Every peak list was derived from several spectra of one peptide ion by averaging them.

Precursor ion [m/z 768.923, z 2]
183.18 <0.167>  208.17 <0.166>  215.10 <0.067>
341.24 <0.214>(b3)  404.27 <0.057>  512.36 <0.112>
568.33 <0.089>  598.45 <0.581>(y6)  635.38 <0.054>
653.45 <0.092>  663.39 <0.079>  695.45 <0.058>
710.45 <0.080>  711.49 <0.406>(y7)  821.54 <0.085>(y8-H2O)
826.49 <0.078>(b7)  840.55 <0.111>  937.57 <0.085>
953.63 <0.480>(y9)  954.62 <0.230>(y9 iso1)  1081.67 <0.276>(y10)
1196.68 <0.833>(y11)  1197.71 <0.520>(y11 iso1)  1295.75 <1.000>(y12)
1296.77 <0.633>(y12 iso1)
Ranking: {"LQVDQNQLSGPIPK": "90%"}
Modified residues: none
Theoretical neutral mass: 1535.8308 Da
Matched intensity: 81%
Bond coverage: 6 of 13

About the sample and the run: Taxon: Zea mays. Spectra were acquired by HCD fragmentation. The fragment scans are low resolution (about ±0.5 m/z).